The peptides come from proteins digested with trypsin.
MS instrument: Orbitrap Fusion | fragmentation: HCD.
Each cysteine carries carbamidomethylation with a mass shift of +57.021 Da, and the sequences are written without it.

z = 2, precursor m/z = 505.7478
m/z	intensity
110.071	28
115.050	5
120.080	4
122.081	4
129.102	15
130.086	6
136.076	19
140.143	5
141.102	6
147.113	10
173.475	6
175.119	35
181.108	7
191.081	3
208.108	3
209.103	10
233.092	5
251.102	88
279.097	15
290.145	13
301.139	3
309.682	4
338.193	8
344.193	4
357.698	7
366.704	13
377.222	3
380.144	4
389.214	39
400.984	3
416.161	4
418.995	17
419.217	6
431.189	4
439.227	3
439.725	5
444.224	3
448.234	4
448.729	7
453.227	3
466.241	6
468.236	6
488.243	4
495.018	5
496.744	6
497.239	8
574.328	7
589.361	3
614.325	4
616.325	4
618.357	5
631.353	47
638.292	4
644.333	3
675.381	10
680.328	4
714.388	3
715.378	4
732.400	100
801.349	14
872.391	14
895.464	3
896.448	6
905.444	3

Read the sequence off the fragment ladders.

The precursor, m/z 505.7478 with charge state 2+, has neutral mass 1009.481 Da.

y ladder as read from the C-terminus, with water plus a proton (19.018) as the base:
y1 175.119: +156.101 = R
y2 290.145: +115.026 = D
y3 389.214: +99.069 = V
y(n) 631.353: +242.139 = possibly E + L/I, or K + N (order not shown)
y(n) 732.400: +101.047 = T
y(n) 895.464: +163.064 = Y
Last y ion to whole peptide (MH+): 115.02 = D

Take a proton (1.007) as the start and read the b series from the N-terminus:
b2 279.097: +278.090 = possibly D + Y, or F + M, or M + M(+15.99) (order not shown)
b3 380.144: +101.047 = T

What the steps support is DYT(242.139 Da)VDR; they leave the rest open.

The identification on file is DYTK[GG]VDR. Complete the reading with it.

K[GG] accounts for the 242.139 gap (calc. 242.138).
Whole peptide: calculated 1009.483 Da, measured 1009.481.

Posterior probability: 0.99
Fragment matches:
- 175.12: y1
- 290.15: y2
- 389.21: y3
- 631.35: y4
- 732.40: y5
- 366.70: y5++
- 895.46: y6
- 448.23: y6++
- 279.10: b2
- 380.14: b3
- 614.33: y4-NH3
- 714.39: y5-H2O
- 715.38: y5-NH3
- 357.70: y5-H2O++
- 439.23: y6-H2O++
- 439.73: y6-NH3++
- 251.10: a2
- 496.74: precursor-H2O++
- 497.24: precursor-NH3++
- 344.19: internal TK[GG]
- 136.08: immonium Y
Apparently also in the isolation window: HAYGDQYR/2 at m/z 505.23, with b2 209.10, y3 466.24, y5 638.29, y6 801.35, y7 872.39